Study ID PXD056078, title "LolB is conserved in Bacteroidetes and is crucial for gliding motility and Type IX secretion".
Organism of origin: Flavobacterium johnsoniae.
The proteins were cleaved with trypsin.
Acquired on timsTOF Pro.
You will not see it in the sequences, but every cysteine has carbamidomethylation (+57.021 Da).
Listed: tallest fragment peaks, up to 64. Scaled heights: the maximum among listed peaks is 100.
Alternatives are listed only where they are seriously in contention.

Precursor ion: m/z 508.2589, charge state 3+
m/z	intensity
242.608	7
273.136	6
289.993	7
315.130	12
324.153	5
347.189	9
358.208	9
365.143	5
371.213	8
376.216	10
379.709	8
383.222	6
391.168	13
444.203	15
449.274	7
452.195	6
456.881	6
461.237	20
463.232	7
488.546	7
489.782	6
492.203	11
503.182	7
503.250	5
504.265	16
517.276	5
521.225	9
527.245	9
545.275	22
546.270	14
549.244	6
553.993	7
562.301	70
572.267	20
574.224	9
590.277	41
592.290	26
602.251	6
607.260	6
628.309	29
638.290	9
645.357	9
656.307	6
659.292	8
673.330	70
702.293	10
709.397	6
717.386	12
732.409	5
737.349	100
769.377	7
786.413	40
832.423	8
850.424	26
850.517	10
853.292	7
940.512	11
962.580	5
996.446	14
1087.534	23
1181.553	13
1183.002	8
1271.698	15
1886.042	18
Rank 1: KETWQIFENEAK (99%)
Chemical formula: C69H103N17O22
Theoretical neutral mass: 1521.7464 Da
Mass error: +5.6 ppm
Explained intensity: 43%
Source protein: Heptosyltransferase-2 (SAMN05444388_105265, A0A1M5P7M6)
Protein's organism: Flavobacterium johnsoniae
Residues whose order the peaks leave open: K1-W4, E10-K12
Fragment ions:
273.136,b4^2+
315.130,int. NEA
347.189,y3
444.203,y4-NH3
461.237,y4
517.276,a4
545.275,b4
572.267,y5-H2O
590.277,y5
656.307,b5-NH3
673.330,b5
737.349,y6
769.377,b6-NH3
786.413,b6
832.423,y7-H2O
850.424,y7